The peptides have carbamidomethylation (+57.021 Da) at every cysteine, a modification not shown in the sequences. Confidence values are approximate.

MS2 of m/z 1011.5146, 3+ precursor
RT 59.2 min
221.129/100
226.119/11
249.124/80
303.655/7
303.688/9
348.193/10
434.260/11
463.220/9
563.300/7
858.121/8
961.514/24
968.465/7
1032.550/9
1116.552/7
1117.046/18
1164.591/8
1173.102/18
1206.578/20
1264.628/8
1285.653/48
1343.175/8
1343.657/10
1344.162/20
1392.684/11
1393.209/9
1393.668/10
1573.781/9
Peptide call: TFVDPQLTTDELSHALTMAGLEVESLSK - 90%
Molecular formula: C132H214N32O47S; Theoretical neutral mass: 3031.5060 Da; Bond coverage: 11 of 27; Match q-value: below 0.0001
Annotation:
m/z 221.129: a2+
m/z 226.119: int PQ
m/z 249.124: b2+
m/z 348.193: b3+
m/z 434.260: y4+
m/z 463.220: b4+
m/z 563.300: y5+
m/z 961.514: y9+
m/z 1032.550: y10+
m/z 1116.552: y21++
m/z 1117.046: y21++ M+1
m/z 1164.591: y22-NH3++
m/z 1173.102: y22++
m/z 1264.628: y12+
m/z 1285.653: y24++
m/z 1343.175: y25++
m/z 1343.657: b25++
m/z 1344.162: b25++ M+1
m/z 1392.684: y26++

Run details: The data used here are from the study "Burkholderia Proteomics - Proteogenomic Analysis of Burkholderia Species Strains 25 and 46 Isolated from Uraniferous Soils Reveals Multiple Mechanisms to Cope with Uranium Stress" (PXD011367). The sample material stems from Burkholderia sp. H5.7(2011). Sample conditions: strain: SRS-46; genome: SAMN08567954; material: cells; treatment: untreated (no uranium); dose: 0 µM uranium; time: 1 day; medium: 4 M medium with 0.04% yeast extract. Enzyme used for proteolysis: trypsin. What were the spectra measured on? Q Exactive.